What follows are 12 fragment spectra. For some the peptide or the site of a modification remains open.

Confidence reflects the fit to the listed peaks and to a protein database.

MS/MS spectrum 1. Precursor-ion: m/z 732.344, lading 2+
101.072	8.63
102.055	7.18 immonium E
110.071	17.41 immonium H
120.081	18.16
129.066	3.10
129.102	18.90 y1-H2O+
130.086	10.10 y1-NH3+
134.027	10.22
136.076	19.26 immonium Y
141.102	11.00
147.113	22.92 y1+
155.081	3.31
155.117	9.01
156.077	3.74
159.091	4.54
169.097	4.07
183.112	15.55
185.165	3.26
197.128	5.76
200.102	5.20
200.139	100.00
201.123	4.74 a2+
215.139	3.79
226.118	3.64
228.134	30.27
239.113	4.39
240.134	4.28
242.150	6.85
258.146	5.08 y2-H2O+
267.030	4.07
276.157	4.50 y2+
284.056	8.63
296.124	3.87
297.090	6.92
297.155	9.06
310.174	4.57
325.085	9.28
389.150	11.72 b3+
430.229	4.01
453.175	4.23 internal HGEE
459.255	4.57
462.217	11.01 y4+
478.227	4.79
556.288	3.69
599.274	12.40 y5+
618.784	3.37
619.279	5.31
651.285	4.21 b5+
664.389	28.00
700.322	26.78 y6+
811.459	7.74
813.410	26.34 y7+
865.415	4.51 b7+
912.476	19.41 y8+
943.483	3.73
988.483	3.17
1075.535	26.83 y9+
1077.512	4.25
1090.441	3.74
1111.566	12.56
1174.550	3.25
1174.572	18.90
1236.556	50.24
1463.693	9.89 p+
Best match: N[+0.9840]IC[+57.0215]YVITHGEEK - moderate, 80%; or anything else - very weak, 20%

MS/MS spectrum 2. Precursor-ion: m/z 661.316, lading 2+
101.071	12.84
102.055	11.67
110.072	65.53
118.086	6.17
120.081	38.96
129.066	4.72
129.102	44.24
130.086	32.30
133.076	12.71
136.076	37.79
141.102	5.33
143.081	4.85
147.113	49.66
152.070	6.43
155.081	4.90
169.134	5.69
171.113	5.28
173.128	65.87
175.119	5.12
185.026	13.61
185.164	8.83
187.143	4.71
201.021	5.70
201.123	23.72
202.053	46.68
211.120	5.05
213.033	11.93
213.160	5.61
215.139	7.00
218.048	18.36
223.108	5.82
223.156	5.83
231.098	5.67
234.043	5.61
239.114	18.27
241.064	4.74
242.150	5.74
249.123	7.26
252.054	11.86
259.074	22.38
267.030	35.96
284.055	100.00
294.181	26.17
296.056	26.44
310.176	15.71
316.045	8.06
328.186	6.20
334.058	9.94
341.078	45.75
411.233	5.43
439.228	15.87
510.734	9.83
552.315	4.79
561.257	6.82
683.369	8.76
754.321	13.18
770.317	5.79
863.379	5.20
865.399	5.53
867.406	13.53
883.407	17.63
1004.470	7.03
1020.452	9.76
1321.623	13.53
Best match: unassigned

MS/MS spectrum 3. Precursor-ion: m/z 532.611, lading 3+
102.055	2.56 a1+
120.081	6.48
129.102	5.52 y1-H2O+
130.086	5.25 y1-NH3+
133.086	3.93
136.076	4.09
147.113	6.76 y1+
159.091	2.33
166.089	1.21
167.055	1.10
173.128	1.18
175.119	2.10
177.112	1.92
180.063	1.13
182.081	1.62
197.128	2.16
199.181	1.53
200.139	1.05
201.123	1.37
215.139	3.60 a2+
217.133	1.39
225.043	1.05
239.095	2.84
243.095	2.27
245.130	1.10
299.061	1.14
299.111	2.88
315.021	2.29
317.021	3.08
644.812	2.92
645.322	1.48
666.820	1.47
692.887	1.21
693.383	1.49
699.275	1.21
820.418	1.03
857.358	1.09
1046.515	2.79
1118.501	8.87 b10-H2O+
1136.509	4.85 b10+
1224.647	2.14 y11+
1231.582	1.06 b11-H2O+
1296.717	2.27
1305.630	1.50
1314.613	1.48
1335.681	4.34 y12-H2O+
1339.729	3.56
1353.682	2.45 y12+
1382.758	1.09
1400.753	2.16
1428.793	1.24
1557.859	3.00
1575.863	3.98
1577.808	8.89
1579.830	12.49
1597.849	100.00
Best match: ELEVLQSIADLTVK + a calcium ion in place of two protons (+37.947 Da) (site open) - weak, 40%; or anything else - weak, 60%

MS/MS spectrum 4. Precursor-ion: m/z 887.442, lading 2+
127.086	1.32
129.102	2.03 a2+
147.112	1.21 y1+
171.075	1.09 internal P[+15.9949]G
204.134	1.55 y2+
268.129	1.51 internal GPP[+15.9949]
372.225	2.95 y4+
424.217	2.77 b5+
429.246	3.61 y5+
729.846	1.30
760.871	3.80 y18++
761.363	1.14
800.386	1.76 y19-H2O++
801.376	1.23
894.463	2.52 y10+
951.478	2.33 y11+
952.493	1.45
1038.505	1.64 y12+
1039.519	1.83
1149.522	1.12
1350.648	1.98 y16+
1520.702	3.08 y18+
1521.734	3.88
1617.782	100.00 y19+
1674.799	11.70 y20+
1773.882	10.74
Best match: VGPP[+15.9949]GPSGASGPP[+15.9949]GPTGPAGK - moderate, 65%; or anything else - very weak, 35%

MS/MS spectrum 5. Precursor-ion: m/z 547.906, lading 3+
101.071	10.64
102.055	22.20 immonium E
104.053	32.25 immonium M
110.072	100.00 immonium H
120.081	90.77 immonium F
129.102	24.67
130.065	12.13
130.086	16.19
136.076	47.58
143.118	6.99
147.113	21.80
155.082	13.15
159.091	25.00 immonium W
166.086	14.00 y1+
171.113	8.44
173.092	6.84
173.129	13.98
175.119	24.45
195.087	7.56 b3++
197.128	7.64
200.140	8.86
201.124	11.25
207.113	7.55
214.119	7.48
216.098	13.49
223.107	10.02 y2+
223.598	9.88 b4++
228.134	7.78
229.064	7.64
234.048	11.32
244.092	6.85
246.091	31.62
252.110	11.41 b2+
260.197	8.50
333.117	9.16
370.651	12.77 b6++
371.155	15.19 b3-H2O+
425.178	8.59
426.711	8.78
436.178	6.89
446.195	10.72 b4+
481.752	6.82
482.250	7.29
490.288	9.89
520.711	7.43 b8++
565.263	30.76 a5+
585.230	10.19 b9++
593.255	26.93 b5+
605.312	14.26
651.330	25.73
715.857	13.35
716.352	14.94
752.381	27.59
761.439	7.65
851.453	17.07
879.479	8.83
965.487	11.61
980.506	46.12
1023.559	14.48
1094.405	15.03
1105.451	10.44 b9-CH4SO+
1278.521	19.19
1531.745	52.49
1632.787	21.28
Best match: HNHGFM[+15.9949]WNEHLGF - strong, 90%

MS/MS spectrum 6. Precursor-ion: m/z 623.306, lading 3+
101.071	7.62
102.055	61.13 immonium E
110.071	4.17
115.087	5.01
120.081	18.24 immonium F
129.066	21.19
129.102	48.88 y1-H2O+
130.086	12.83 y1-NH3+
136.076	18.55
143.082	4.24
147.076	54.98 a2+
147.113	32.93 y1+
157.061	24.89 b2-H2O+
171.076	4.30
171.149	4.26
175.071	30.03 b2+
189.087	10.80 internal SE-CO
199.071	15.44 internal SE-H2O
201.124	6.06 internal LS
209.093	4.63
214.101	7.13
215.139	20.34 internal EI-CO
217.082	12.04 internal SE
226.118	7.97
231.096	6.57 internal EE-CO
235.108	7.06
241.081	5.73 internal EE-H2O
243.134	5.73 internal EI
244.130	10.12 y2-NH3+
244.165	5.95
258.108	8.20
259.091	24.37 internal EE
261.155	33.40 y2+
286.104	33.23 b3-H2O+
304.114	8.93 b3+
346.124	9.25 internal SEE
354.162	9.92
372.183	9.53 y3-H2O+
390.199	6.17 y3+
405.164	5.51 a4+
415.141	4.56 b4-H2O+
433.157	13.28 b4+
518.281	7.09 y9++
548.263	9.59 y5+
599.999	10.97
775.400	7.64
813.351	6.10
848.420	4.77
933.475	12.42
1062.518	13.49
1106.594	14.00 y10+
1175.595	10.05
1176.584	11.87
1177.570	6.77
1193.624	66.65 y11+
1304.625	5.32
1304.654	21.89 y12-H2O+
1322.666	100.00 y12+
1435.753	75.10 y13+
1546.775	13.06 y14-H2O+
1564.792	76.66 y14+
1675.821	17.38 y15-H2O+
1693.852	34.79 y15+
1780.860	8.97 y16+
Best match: SSEEIESAFRALSAENK - very strong, 99%

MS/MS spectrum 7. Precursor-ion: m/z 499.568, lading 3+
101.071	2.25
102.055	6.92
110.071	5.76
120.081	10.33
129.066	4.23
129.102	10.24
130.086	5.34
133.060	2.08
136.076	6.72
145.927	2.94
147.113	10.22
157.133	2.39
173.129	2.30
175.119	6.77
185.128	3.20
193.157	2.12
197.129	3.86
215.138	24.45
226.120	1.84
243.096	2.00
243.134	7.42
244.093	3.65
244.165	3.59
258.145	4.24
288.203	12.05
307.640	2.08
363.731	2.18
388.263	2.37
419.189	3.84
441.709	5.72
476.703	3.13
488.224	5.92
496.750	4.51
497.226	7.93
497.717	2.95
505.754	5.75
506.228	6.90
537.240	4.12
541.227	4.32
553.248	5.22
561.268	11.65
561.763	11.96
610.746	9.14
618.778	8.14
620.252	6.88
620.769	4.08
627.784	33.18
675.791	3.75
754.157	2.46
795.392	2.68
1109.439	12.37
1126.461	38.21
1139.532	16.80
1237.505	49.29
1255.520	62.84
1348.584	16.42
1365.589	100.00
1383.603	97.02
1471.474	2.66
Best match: no reliable match

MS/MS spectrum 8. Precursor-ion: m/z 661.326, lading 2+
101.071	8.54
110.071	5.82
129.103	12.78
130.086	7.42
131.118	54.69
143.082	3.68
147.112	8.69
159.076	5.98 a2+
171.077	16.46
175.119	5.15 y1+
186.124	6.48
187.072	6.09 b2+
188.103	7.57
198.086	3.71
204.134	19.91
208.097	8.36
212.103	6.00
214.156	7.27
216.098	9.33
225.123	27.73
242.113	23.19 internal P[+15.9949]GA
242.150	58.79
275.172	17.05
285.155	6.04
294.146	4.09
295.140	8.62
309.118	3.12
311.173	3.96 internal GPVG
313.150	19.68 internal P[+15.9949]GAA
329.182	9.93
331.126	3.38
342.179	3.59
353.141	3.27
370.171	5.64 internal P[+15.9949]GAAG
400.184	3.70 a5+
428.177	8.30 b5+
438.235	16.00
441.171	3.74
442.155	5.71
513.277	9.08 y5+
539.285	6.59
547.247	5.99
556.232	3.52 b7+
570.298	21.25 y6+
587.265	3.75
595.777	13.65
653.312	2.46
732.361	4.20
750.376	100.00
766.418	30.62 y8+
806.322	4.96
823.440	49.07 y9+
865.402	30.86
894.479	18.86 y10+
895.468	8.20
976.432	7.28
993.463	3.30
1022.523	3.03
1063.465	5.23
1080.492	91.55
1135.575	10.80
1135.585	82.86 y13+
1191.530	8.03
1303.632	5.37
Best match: GEP[+15.9949]GAAGPVGPP[+15.9949]GAR - moderate, 70%; or anything else - very weak, 30%

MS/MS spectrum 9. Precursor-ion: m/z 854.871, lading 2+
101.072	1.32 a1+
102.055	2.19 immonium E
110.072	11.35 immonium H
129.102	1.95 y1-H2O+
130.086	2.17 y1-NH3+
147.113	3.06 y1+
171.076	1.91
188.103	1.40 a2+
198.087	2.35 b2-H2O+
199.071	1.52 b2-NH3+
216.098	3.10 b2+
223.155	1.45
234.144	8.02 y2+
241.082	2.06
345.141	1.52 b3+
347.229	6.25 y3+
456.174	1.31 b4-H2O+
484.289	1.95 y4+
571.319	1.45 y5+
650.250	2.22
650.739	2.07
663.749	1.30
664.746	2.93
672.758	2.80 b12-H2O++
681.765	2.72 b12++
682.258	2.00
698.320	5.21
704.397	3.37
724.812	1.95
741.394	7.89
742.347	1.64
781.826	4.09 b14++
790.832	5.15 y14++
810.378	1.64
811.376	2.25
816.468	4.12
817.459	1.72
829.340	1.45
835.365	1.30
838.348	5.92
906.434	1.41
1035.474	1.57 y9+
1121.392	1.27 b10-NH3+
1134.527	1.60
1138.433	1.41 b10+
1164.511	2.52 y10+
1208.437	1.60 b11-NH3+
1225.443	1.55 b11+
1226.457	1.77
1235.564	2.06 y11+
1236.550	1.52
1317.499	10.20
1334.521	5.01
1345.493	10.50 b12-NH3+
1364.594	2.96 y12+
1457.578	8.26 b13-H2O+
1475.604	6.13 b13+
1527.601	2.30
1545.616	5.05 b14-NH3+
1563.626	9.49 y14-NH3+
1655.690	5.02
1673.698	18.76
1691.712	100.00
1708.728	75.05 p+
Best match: QSEEAEEQANSHLSK with a sodium ion in place of a proton (+21.982 Da) (unlocalised) - strong, 90%

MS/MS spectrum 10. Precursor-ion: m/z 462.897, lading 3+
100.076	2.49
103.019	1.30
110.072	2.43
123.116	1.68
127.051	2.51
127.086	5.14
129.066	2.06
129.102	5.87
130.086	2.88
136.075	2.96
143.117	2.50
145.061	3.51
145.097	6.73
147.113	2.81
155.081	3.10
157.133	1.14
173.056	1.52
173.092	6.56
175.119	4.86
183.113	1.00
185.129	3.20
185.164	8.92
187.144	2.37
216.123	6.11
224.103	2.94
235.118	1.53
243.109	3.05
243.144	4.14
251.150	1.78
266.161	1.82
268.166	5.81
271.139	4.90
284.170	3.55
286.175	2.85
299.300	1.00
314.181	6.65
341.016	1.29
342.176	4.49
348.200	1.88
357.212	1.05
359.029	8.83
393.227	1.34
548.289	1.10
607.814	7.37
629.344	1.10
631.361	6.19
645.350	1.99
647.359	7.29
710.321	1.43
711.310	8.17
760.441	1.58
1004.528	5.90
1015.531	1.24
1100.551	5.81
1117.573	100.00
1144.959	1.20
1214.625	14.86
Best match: no reliable match

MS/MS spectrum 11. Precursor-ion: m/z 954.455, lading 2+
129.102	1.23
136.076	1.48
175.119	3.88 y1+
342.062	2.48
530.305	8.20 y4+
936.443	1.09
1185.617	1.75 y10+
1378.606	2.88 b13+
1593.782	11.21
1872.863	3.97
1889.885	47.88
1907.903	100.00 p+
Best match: QADSVAELGEQIDNLQR with a sodium ion in place of a proton (+21.982 Da); the site is not settled - weak, 40%; or anything else - weak, 60%

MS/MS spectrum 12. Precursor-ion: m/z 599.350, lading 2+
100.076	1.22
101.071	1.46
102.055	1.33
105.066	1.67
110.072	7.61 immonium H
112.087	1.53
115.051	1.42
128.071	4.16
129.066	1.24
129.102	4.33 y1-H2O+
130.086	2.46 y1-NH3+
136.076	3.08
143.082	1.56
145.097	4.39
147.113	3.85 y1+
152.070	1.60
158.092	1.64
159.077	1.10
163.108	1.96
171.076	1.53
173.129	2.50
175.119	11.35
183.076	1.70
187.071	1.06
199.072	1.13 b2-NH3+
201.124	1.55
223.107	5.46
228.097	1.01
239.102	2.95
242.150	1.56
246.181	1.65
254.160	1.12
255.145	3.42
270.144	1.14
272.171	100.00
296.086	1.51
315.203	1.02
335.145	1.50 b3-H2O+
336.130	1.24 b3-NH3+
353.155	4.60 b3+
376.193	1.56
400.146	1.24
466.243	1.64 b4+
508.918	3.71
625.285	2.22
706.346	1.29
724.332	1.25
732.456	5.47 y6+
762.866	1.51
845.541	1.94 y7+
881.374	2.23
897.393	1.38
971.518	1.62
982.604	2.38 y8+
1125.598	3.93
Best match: TNHIIVTK[+57.0215]SK - very weak, 35%; or anything else - moderate, 65%

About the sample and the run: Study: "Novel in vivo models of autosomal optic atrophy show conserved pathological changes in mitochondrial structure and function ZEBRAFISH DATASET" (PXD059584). The sample was sourced from Danio rerio. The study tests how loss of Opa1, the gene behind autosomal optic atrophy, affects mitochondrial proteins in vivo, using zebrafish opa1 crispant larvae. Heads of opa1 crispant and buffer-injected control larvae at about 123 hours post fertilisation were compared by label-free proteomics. The digest was prepared with trypsin. Instrument | Q Exactive. Fragment m/z values are singly charged equivalents where a charge could be assigned, and as recorded otherwise.